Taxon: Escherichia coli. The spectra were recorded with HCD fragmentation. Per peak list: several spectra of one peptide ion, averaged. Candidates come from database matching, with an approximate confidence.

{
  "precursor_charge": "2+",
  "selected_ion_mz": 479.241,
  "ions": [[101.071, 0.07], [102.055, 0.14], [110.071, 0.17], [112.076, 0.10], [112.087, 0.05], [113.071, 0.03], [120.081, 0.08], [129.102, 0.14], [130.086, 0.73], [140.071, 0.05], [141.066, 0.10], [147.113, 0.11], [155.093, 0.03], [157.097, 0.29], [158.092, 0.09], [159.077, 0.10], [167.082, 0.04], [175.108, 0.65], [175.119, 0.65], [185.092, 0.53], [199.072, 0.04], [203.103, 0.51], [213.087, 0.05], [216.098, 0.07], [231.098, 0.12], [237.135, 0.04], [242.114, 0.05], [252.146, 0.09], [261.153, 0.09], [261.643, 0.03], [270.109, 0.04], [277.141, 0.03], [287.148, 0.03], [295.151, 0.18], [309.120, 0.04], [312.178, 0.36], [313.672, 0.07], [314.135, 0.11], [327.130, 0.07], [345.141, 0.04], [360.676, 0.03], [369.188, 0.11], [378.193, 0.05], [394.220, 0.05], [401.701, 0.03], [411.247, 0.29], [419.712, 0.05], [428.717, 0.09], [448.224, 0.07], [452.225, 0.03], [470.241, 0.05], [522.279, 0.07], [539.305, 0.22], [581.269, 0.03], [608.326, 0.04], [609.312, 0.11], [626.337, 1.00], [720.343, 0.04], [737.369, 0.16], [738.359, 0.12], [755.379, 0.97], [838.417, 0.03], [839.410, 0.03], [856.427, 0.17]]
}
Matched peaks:
- 175.119: y(1) +R
- 312.178: y(2) +H
- 411.247: y(3) +V
- 539.305: y(4) +Q
- 626.337: y(5) +S
- 313.672: y(5)++
- 755.379: y(6) +E
- 378.193: y(6)++
- 856.427: y(7) +T
- 428.717: y(7)++
- 203.103: b(2) +TT
- 158.092: y(1)-NH3
- 295.151: y(2)-NH3
- 394.220: y(3)-NH3
- 522.279: y(4)-NH3
- 261.643: y(4)-NH3++
- 608.326: y(5)-H2O
- 609.312: y(5)-NH3
- 737.369: y(6)-H2O
- 738.359: y(6)-NH3
- 369.188: y(6)-H2O++
- 838.417: y(7)-H2O
- 419.712: y(7)-H2O++
- 185.092: b(2)-H2O
- 314.135: b(3)-H2O
- 175.108: a(2)
- 470.241: parent-H2O++
- 213.087: int. TE-H2O
- 216.098: int. SQ
- 231.098: int. TE
- 237.135: int. VH
- 327.130: int. ESQ-H2O
- 345.141: int. ESQ
- 452.225: int. SQVH
- 101.071: immonium Q
- 102.055: immonium E
- 110.071: immonium H
- 112.087: immonium R-NH3
- 839.410: y(7)-H2O iso1
Putative IDs:
  TTESQVHR - confident, 99%
Modifications: none | Chemical formula: C38H64N14O15 | Calculated monoisotopic mass: 956.4676 Da | Matched intensity: 76% | Backbone bonds with an ion: 7 of 7 | Residues whose order the peaks leave open: none